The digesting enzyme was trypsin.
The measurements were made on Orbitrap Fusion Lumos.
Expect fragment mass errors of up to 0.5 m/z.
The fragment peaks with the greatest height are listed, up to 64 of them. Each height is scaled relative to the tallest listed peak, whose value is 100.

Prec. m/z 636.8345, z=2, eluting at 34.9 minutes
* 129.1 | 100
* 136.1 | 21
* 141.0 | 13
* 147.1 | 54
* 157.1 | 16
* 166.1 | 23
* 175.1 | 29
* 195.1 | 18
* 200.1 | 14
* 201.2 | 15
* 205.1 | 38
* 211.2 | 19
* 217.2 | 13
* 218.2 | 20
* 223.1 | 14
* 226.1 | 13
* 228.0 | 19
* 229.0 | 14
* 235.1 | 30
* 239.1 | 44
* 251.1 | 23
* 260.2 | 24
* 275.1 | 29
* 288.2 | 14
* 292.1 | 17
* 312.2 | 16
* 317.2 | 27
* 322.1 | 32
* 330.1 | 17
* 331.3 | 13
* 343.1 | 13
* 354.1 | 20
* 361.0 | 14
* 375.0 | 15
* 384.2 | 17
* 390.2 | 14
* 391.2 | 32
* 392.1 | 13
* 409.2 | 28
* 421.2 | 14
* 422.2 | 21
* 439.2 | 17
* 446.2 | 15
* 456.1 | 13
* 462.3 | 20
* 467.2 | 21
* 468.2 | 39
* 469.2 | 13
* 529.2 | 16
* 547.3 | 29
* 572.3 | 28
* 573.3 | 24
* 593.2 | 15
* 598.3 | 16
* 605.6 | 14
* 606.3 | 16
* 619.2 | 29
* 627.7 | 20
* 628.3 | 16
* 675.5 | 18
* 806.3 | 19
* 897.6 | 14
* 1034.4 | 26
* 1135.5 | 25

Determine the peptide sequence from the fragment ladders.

The precursor m/z of 636.8345 at charge 2+ translates to a neutral mass of 1271.654 Da.

We read the y series from the C-terminus, starting from water plus a proton (19.018):
y1 147.1: +128.1 = K/Q
y2 260.2: +113.1 = L/I
y3 317.2: +57.0 = G
y4 446.2: +129.0 = E
y5 547.3: +101.1 = T
y6 675.5: +128.2 = K/Q
y7 806.3: +130.8 = M
y9 1034.4: +228.1 = maybe D + L/I, or E + V, or M + P, or N + N; order not shown
y10 1135.5: +101.1 = T
Going from the last y ion to the whole peptide (MH+): 137.2 = H

b series (read from the N-terminus; start 1.007, a proton):
b2 239.1: +238.1 = maybe H + T; order not shown
b3 354.1: +115.0 = D
b4 467.2: +113.1 = L/I
b5 598.3: +131.1 = M

The peptide HTDIMKTEGLK is the match, with a theoretical mass of 1271.654 Da. The mass differences alone cannot distinguish L from I or K from Q.

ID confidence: almost certain
Marked peaks:
129.1: y1-H2O
147.1: y1
239.1: b2
547.3: y5
317.2: y3
1034.4: y9
1135.5: y10
260.2: y2
467.2: b4
627.7: parent-H2O(2+)
354.1: b3
211.2: a2
806.3: y7
675.5: y6
439.2: a4
598.3: b5
446.2: y4